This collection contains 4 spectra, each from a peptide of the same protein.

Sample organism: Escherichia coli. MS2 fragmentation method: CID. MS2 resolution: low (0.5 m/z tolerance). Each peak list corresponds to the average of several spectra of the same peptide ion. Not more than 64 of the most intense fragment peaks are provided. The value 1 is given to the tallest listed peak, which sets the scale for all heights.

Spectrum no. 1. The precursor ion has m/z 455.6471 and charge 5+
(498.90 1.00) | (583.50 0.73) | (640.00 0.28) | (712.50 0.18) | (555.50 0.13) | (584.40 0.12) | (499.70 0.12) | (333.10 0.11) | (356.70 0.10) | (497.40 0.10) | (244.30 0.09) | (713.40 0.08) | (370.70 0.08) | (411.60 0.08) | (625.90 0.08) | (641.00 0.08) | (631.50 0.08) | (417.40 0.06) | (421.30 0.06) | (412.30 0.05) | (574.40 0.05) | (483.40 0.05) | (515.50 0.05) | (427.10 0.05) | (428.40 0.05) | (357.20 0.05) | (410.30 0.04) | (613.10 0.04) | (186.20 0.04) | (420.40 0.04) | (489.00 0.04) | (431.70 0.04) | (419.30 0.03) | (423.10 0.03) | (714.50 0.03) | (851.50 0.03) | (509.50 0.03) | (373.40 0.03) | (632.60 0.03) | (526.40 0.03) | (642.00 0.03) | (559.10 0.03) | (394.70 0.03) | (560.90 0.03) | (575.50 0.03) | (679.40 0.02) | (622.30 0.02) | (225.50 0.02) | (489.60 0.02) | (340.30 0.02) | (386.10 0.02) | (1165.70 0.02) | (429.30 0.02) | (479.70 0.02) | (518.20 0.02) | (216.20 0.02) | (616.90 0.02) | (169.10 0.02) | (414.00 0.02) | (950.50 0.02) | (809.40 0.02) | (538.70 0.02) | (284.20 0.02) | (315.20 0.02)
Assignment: TNVPHIFAIGDIVGQPM(+15.99)LAHK, high, 99%
Explained peaks:
ion	m/z
y9^2	498.90
b11^2	583.50
b12^2	640.00
y6	712.50
y10^2	555.50
y6^2	356.70
b9^2	497.40
y6+i	713.40
y10^3	370.70
b4	412.30
y11^2	613.10
b11	1165.70
b2	216.20
b7	809.40
y2	284.20
b3	315.20

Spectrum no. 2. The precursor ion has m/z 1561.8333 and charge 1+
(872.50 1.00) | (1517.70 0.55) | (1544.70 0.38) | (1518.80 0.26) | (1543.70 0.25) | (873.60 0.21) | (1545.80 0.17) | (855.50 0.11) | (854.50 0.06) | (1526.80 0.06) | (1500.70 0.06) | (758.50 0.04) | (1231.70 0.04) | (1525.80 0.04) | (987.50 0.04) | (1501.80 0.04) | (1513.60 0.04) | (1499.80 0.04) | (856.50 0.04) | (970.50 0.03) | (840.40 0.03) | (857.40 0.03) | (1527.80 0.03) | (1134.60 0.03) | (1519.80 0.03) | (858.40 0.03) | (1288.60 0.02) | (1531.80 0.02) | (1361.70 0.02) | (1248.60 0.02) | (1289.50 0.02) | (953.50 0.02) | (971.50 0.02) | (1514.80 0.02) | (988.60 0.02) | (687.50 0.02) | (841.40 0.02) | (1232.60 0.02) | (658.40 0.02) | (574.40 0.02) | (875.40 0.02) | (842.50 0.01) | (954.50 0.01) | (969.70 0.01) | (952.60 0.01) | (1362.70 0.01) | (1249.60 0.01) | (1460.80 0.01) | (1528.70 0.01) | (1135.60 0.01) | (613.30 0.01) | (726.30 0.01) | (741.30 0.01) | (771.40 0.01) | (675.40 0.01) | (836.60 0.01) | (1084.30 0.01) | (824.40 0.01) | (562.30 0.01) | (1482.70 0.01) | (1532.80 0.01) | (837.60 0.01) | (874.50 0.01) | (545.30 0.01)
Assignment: TVINFDNAIIAAGSR, high, 99%
Explained peaks:
ion	m/z
y9	872.50
parent-NH3	1544.70
parent-H2O	1543.70
y9+i	873.60
y9-NH3	855.50
y8	758.50
y10	987.50
y9-NH3+i	856.50
y11	1134.60
y13	1361.70
y12	1248.60
y10+i	988.60
y13+i	1362.70
y12+i	1249.60
y11+i	1135.60

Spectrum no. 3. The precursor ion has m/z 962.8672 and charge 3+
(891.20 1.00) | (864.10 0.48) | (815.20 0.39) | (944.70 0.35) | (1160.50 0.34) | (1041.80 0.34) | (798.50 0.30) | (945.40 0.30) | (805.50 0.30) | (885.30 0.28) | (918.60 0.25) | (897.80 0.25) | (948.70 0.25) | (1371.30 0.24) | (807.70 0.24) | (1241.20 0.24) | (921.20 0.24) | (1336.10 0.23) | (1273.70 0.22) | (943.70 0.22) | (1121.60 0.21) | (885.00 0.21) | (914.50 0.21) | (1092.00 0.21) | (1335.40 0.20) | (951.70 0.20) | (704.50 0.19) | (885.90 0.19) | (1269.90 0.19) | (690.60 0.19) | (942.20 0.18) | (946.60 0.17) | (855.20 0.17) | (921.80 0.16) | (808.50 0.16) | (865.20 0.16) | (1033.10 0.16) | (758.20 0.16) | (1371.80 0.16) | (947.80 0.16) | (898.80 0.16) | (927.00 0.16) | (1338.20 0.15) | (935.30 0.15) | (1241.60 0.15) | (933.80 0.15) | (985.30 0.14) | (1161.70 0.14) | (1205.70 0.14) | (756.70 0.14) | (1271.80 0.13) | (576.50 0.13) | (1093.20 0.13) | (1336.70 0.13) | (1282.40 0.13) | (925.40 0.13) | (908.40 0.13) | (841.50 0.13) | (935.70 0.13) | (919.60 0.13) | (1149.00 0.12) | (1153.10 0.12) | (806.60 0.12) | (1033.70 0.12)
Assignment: TDIDKIRTWKEKVINQLTGGLAGMAK, high, 99%
Explained peaks:
ion	m/z
y24^3	891.20
b14^2	864.10
y22^3 or y16^2	815.20
y12	1160.50
b17^2	1041.80
y9	805.50
y10	918.60
b13^2	807.70
b22^2	1241.20
b15^2	921.20
y24^2	1336.10
y13	1273.70
b8	943.70
b24^2	1335.40
y8	704.50
b23^2	1269.90
b12^2	758.20
b16^2	985.30
y12+i	1161.70
b21^2	1205.70
y10+i	919.60
y9+i	806.60

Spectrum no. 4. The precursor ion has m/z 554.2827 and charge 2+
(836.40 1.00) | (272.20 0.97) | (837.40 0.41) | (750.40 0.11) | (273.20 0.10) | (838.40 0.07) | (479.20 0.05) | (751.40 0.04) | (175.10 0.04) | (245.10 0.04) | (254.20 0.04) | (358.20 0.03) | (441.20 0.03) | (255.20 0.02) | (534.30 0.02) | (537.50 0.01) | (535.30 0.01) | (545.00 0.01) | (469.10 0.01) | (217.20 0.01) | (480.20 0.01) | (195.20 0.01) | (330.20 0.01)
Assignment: PFIPHEDPR, high, 98%
Explained peaks:
ion	m/z
b7	836.40
y2	272.20
b7+i	837.40
y6	750.40
y6+i	751.40
y1	175.10
b2	245.10
y2-H2O	254.20
b3	358.20
a3	330.20

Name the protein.
Dihydrolipoyl dehydrogenase (lpdA, P0A9P0).

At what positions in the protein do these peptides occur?
TDIDKIRTWKEKVINQLTGGLAGMAK (81-106), TVINFDNAIIAAGSR (134-148), PFIPHEDPR (153-161), TNVPHIFAIGDIVGQPMLAHK (303-323).

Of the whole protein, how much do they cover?
The peptides cover 71 of the 474 residues, i.e. 15%.